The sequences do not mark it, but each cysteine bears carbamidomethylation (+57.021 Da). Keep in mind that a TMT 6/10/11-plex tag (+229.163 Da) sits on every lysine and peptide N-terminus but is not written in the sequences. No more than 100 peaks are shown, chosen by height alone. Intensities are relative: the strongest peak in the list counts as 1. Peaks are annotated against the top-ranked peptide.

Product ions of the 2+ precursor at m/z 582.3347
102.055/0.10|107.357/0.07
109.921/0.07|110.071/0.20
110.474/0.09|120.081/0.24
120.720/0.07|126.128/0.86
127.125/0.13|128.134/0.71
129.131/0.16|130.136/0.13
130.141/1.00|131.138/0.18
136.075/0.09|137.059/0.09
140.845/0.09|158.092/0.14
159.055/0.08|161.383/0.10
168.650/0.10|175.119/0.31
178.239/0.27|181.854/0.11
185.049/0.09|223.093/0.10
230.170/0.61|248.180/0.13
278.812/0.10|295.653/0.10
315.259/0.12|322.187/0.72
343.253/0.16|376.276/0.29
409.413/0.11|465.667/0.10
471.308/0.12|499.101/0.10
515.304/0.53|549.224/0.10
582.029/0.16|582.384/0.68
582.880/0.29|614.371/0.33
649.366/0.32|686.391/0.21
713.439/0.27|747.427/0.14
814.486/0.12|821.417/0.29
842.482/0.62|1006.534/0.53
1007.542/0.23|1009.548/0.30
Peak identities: 175.119 y1 +R, 322.187 y2 +F, 649.366 y5 +VVE, 821.417 y7 +GD, 343.253 b1 +I, 515.304 b3 +GD, 614.371 b4 +V, 713.439 b5 +V, 842.482 b6 +E, 158.092 y1-NH3, 315.259 a1, 814.486 a6, 102.055 E immonium, 120.081 F immonium, 230.170 cleaved tag, 126.128 reporter, 127.125 reporter, 128.134 reporter, 129.131 reporter, 130.136 reporter, 130.141 reporter, 131.138 reporter
Peptide call: IGDVVEFR
P(correct): 0.99
PTMs: only the fixed ones
Molecular formula: C50[13C]4H87N12[15N]O15
Theoretical neutral mass: 1162.6549 Da
Precursor error: -0.1 ppm
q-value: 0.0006
Protein: NADH-cytochrome b5 reductase (CYB5R1, A0ABI7XJ57)
Taxon: Felis catus
Observed mass: 1162.655 Da

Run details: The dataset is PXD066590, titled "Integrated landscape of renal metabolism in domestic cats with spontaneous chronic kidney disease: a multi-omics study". organism=Felis catus. Experimental condition: material: kidney medulla. Peptides were generated by digestion with trypsin. Instrument: Orbitrap Fusion Lumos.